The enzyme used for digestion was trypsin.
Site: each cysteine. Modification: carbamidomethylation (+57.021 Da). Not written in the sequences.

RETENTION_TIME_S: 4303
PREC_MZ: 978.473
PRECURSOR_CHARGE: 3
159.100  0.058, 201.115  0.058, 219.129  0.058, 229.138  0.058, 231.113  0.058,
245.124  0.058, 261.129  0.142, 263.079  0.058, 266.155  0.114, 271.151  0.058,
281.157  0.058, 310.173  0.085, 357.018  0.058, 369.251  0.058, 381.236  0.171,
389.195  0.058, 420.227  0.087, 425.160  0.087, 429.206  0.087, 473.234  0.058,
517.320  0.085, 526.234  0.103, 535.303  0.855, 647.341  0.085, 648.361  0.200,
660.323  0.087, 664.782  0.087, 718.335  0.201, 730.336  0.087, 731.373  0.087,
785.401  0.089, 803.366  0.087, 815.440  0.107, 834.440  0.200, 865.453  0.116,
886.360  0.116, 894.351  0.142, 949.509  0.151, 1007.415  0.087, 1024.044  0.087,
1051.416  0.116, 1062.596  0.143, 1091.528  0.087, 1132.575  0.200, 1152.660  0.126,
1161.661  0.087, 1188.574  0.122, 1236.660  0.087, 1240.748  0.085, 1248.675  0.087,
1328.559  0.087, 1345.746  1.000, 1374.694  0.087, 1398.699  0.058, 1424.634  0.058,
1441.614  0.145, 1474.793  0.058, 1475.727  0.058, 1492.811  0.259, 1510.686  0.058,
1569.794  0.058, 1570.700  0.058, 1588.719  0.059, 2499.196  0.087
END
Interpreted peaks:
y3 +PHK	381.236
y5 +PG	535.303
y6 +I	648.361
y7 +W	834.440
y8 +D	949.509
y9 +L	1062.596
y10 +V	1161.661
y11 +S	1248.675
y12 +P	1345.746
y13 +F	1492.811
y21	2499.196
b2 +IM[+15.9949]	261.129
b6	718.335
b9 +GEM[+15.9949]	1051.416
b11 +YN	1328.559
b12 +I	1441.614
b13 +F	1588.719
y13-18	1474.793
y13-17	1475.727
b8-18	886.360
b12-17	1424.634
b13-18	1570.700
internal PGPH	389.195
internal M[+15.9949]YN	425.160
Suggested sequence: IM[+15.9949]SSPWGEM[+15.9949]YNIFPSVLDWIPGPHK
Assignment confidence: 0.99
Modified residues: oxidation on M2 and oxidation on M9
Calculated mass: 2932.3928 Da
Intensity explained: 57%
Measured neutral mass: 2932.397 Da
Order taken from the database: I1-M2, P5-W6, G7-M9, Y10-N11, P21-G22, P23-K25